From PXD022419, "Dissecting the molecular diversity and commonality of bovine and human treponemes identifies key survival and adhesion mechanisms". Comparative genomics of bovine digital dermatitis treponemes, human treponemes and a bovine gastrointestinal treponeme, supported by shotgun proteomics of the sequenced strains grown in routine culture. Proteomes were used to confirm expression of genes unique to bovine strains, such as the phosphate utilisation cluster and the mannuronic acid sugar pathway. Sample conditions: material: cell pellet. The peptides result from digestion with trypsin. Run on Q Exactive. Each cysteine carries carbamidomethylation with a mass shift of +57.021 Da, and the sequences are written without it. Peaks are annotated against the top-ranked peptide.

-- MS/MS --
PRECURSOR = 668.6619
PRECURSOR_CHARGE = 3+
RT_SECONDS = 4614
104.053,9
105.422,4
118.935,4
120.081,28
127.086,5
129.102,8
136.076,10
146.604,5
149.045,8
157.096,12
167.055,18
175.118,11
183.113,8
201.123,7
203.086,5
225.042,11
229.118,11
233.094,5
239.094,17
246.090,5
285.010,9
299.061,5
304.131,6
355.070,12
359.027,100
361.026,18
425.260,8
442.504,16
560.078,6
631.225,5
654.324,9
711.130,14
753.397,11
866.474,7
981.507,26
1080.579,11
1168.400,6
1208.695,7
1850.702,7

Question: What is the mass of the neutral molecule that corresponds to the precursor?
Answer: With 1.00728 as the proton mass, (m/z − 1.00728) × 3 = 2002.964 Da.

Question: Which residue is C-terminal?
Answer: Arginine [R].

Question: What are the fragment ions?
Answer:
175.118: y1
425.260: y3
654.324: y5
753.397: y6
866.474: y7
981.507: y8
1080.579: y9
229.118: b2
201.123: a2
304.131: TMA internal
104.053: M immonium
120.081: F immonium

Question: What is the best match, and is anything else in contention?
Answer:
- LDTMAMNFVDLVNDIHR | confident

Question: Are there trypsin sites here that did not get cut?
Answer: Count: 0.